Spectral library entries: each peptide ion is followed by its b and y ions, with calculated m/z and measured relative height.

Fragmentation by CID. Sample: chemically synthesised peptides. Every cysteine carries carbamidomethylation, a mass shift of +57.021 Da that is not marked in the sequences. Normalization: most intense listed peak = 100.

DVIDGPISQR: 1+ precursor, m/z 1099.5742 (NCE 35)
390.210 1 y3
443.214 1 b4
500.235 1 b5
503.294 1 y4
597.288 1 b6
600.346 1 y5
657.368 100 y6
710.372 1 b7
772.395 1 y7
797.404 1 b8
885.479 1 y8
925.463 1 b9
984.547 17 y9

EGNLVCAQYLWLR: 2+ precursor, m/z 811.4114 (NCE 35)
288.203 7 y2
301.114 4 b3
414.198 5 b4
474.282 35 y3
475.266 6 y7++
513.267 9 b5
555.282 1 y8++
587.366 16 y4
604.816 1 y9++
661.358 1 y10++
673.297 3 b6
718.379 1 y11++
744.334 2 b7
746.890 1 y12++
750.430 18 y5
872.393 4 b8
878.488 15 y6
949.525 19 y7
1035.456 4 b9
1109.556 100 y8
1148.541 12 b10
1208.625 26 y9
1321.708 2 y10
1334.620 5 b11
1435.751 1 y11
1447.704 4 b12
1492.773 1 y12

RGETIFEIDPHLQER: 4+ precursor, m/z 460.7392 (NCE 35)
172.090 1 b3++
175.119 1 y1
214.130 1 b2
216.614 1 y3++
222.614 1 b4++
228.126 1 y5+++
260.477 1 y6+++
273.156 1 y4++
279.156 7 b5++
304.162 1 y2
336.514 1 y8+++
341.685 1 y5++
343.172 1 b3
352.690 8 b6++
379.528 2 y9+++
390.212 59 y6++
428.551 100 y10+++
432.220 1 y3
432.551 1 b11+++
444.220 15 b4
447.725 4 y7++
470.245 1 b12+++
473.753 5 b8++
504.267 21 y8++
531.267 11 b9++
542.942 1 y13+++
545.304 1 y4
555.946 1 b14+++
557.304 44 b5
568.788 19 y9++
642.323 71 y10++
648.323 1 b11++
682.363 1 y5
698.865 1 y11++
704.373 4 b6
749.388 1 y12++
779.416 1 y6
833.415 4 b7
842.420 1 y14++
894.443 1 y7
946.499 1 b8
1007.527 1 y8
1136.569 1 y9

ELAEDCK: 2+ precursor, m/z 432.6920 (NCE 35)
147.113 5 y1
243.134 5 b2
276.110 2 y4++
307.143 18 y2
311.629 44 y5++
314.171 2 b3
368.171 3 y6++
422.170 100 y3
443.214 1 b4
551.213 58 y4
558.241 7 b5
622.250 44 y5
718.271 3 b6
735.334 3 y6

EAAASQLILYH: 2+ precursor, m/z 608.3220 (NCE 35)
201.087 2 b2
272.124 3 b3
319.140 19 y2
343.161 3 b4
430.193 2 b5
432.224 100 y3
437.245 2 y7++
472.764 2 y8++
508.282 7 y9++
543.801 1 y10++
545.308 39 y4
558.252 3 b6
658.392 27 y5
671.336 8 b7
784.420 25 b8
786.451 17 y6
873.483 38 y7
897.504 6 b9
944.520 12 y8
1015.557 8 y9
1060.567 3 b10
1086.594 1 y10

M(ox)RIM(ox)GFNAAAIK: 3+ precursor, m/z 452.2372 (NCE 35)
147.113 4 y1
166.121 1 y3++
209.118 1 b3++
237.158 2 y5++
260.197 4 y2
282.635 25 b4++
294.179 7 y6++
304.144 4 b2
311.146 8 b5++
331.234 10 y3
367.713 6 y7++
384.680 43 b6++
396.224 33 y8++
402.271 26 y4
417.228 16 b3
441.702 35 b7++
469.742 8 y9++
473.308 28 y5
477.220 18 b8++
512.739 7 b9++
526.284 8 y10++
548.257 16 b10++
564.263 12 b4
587.351 100 y6
604.334 8 y11++
604.799 8 b11++
621.285 19 b5
734.420 3 y7
768.353 5 b6
791.441 17 y8
882.396 1 b7
938.476 1 y9
953.433 1 b8
1095.507 1 b10

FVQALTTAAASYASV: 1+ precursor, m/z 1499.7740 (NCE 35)
446.240 1 b4
526.251 1 y5
559.324 1 b5
597.288 1 y6
660.372 1 b6
668.325 1 y7
739.362 2 y8
761.419 4 b7
832.456 10 b8
840.410 2 y9
903.493 25 b9
941.457 3 y10
974.531 50 b10
1054.542 1 y11
1061.563 24 b11
1125.579 3 y12
1224.626 21 b12
1253.637 2 y13
1295.663 100 b13
1352.706 2 y14
1382.695 78 b14

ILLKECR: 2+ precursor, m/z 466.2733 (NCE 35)
175.119 4 y1
227.175 36 b2
296.647 10 y4++
299.202 1 b5++
335.150 61 y2
340.259 6 b3
353.189 77 y5++
409.731 54 y6++
468.354 1 b4
592.287 58 y4
597.397 17 b5
705.371 100 y5
757.428 1 b6
818.455 5 y6

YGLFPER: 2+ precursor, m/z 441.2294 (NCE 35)
175.119 4 y1
221.092 32 b2
274.645 1 y4++
304.162 1 y2
331.187 10 y5++
334.176 43 b3
359.698 1 y6++
401.214 95 y3
481.245 31 b4
548.283 100 y4
578.297 1 b5
661.367 36 y5
707.340 3 b6
718.388 17 y6

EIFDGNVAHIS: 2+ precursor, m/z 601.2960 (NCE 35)
219.134 7 y2
243.134 21 b2
349.185 1 y7++
356.193 44 y3
390.202 6 b3
406.698 1 y8++
427.230 100 y4
480.233 100 y9++
492.233 6 b9++
505.229 10 b4
526.298 80 y5
536.775 3 y10++
548.775 35 b10++
562.251 2 b5
640.341 22 y6
676.294 5 b6
697.363 61 y7
775.362 12 b7
812.390 67 y8
846.399 6 b8
959.458 94 y9
983.458 7 b9
1072.542 1 y10
1096.542 1 b10

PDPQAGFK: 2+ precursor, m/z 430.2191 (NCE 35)
147.113 1 y1
211.624 1 y4++
213.087 35 b2
275.653 1 y5++
294.181 1 y2
310.140 1 b3
324.179 15 y6++
351.203 2 y3
381.693 1 y7++
422.240 3 y4
438.198 1 b4
509.235 1 b5
550.298 1 y5
566.257 1 b6
647.351 100 y6
713.325 2 b7
762.378 8 y7